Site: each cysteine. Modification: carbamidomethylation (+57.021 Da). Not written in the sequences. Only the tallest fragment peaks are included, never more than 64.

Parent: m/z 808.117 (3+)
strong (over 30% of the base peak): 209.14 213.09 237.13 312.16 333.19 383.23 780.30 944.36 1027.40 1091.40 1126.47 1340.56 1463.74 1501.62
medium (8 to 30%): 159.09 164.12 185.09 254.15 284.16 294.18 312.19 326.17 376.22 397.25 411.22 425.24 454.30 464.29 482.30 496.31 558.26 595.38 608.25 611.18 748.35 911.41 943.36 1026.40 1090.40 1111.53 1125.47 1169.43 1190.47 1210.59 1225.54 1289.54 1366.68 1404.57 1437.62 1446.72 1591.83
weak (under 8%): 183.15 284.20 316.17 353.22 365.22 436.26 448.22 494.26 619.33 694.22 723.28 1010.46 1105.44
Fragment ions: y4+ (376.22), y7+ +EQD (748.35), y8+ +Y (911.41), y10+ +TV (1111.53), y11+ +V (1210.59), y13+ +GV (1366.68), y14+ +P (1463.74), y15+ +K (1591.83), b2+ +HV (237.13), y14-NH3+ (1446.72), a2+ (209.14), internal-PGV (254.15), internal-LAV (284.20), internal-PTL-H2O (294.18), internal-PTL (312.19), internal-PGVV (353.22), internal-PTLA (383.23), internal-PTLAV (482.30), internal-PTLAVL (595.38)
Top hit: HVPTLAVLKPGVVTVYEQDGTAK
Posterior probability: 90%
PTMs: none; Molecular formula: C110H180N28O33; Calculated mass: 2421.3268 Da; Intensity explained: 36%; Backbone bonds with an ion: 9 of 22; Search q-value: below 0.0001; Observed mass: 2421.329 Da; Order not shown by the fragments: H1-V2, P3-L8, G11-V12, T14-V15, E17-D19, G20-K23
Another precursor seems to contribute: IPDVVM[Oxidation]YGDCDWK, charge 2, m/z 807.35; its peaks: b3+ (326.17), y2+ (333.19), b4+ (425.24), y3+ (448.22), y4+ (608.25), y5+ (723.28), y6+ (780.30), y7+ (943.36), y8+ (1090.40)

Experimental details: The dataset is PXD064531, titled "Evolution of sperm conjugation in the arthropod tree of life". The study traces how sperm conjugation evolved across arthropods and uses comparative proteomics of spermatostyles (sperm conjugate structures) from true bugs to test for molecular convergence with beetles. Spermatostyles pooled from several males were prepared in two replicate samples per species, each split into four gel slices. Sample conditions: organism: Cuerna striata; material: spermatostyles (pooled from several males); extract: SDS-PAGE gel slice, in-gel tryptic digest; fraction: gel slice 3. Cleavage enzyme: trypsin. Tandem mass spectra were obtained on Orbitrap Fusion Lumos.